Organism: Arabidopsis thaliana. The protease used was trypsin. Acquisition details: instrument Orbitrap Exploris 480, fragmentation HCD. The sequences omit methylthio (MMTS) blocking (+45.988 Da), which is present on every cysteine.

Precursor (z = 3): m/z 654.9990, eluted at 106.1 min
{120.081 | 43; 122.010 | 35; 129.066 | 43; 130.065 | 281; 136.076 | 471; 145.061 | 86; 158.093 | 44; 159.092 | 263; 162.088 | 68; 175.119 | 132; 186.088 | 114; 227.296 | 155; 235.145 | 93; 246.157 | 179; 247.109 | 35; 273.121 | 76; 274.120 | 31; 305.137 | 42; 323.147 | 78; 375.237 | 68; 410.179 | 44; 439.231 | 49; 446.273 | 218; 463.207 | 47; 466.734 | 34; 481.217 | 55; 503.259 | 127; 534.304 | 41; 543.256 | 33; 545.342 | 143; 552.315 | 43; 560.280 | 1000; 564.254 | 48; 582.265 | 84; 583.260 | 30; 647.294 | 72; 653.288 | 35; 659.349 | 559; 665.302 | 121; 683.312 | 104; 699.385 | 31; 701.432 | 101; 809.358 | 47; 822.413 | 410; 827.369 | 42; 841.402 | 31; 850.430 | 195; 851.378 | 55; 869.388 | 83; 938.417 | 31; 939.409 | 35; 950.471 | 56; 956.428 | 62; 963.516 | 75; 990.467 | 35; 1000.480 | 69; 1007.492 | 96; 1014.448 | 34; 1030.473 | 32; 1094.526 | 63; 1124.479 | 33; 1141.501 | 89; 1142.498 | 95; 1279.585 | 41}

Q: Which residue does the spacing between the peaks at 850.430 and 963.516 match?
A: Subtraction gives 113.086, which matches the residue mass of leucine or isoleucine (L/I) (113.084).

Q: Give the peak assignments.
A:
ion	m/z
imm. F	120.081
y1-NH3	158.093
y1	175.119
y3	375.237
b4	439.231
y4	446.273
b5-H2O	534.304
y5	545.342
b5	552.315
b6	699.385
y6	701.432
y7	850.430
y8	963.516
b9	1000.480

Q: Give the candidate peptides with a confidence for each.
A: SLHTLFGDELCK(+27.99)VASLR
Match confidence: strong, 90%